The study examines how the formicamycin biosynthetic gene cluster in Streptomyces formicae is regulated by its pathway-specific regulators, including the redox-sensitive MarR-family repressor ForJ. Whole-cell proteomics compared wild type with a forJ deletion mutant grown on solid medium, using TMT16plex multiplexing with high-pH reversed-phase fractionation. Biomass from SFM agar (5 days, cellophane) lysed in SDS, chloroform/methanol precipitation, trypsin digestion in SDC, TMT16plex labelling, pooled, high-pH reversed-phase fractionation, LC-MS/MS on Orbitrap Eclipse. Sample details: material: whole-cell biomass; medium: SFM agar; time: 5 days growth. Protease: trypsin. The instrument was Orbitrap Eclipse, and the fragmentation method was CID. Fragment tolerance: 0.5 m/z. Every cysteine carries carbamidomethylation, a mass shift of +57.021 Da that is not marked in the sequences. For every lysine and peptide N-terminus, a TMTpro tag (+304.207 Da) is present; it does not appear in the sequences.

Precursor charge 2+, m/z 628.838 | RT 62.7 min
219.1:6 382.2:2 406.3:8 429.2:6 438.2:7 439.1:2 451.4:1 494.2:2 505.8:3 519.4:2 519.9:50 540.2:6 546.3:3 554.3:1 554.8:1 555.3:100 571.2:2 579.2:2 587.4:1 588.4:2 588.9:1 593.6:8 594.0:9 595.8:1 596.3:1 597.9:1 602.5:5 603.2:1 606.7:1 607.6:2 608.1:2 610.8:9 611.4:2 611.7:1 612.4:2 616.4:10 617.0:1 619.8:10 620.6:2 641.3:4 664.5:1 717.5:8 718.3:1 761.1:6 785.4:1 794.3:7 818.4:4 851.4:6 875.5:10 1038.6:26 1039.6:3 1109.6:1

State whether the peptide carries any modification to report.
Negative.

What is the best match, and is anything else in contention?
{"TPLTTGYAE": "secure, 99%"}

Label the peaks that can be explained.
219.1 y2+; 382.2 y3+; 540.2 y5+; 641.3 y6+; 851.4 y8+; 406.3 b1+; 616.4 b3+; 717.5 b4+; 818.4 b5+; 875.5 b6+; 1038.6 b7+; 1109.6 b8+; 619.8 parent-H2O++; 718.3 b4+ 13C; 1039.6 b7+ 13C

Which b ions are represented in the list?
b1, b3, b4, b5, b6, b7 and b8.